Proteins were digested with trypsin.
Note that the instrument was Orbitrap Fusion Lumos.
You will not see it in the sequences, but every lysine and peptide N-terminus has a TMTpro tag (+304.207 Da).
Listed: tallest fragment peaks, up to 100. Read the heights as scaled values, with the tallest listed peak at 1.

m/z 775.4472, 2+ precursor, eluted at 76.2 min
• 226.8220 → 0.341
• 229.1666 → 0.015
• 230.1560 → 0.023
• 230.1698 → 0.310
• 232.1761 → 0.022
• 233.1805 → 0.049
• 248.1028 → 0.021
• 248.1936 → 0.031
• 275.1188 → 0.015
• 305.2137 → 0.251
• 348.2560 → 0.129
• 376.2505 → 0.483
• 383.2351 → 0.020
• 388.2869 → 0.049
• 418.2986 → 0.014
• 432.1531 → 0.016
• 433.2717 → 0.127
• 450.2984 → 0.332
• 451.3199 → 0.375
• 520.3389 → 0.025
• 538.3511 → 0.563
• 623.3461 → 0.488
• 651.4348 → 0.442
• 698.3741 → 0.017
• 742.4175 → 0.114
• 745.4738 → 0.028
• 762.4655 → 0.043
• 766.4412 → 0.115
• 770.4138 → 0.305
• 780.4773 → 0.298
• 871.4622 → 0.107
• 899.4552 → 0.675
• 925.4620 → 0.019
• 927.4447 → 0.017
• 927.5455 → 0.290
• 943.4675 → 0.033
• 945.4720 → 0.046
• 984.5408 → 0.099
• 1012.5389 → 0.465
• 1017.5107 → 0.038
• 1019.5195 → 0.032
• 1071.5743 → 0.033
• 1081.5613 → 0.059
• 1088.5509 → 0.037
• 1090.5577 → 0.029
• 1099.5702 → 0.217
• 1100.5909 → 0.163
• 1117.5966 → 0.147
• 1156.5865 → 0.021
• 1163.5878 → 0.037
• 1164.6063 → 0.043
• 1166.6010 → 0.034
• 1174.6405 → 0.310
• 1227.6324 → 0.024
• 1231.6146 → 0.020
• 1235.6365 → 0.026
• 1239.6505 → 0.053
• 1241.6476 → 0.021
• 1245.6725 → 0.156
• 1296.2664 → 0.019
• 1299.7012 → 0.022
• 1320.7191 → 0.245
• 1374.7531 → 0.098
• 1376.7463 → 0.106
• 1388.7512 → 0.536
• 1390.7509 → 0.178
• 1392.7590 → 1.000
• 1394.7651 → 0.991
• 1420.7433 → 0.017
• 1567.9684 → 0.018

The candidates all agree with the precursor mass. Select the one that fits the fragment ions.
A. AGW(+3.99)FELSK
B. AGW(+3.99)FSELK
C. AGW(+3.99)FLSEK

AGW(+3.99)FELSK, listed as A. Count of matched b and y ions: 13 for A, 9 for B and 9 for C.

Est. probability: 0.90
Peak assignments: 248.1028 [int. GW(+3.99)], 305.2137 [cleaved tag], 348.2560 [a(1)], 376.2505 [b(1)], 433.2717 [b(2)], 451.3199 [y(1)], 520.3389 [y(2)-H2O], 538.3511 [y(2)], 623.3461 [b(3)], 651.4348 [y(3)], 742.4175 [a(4)], 762.4655 [y(4)-H2O], 766.4412 [precursor-H2O^2], 770.4138 [b(4)], 780.4773 [y(4)], 871.4622 [a(5)], 899.4552 [b(5)], 927.5455 [y(5)], 984.5408 [a(6)], 1012.5389 [b(6)], 1071.5743 [a(7)], 1081.5613 [b(7)-H2O], 1099.5702 [b(7)], 1100.5909 [y(6)-NH3], 1174.6405 [y(7)]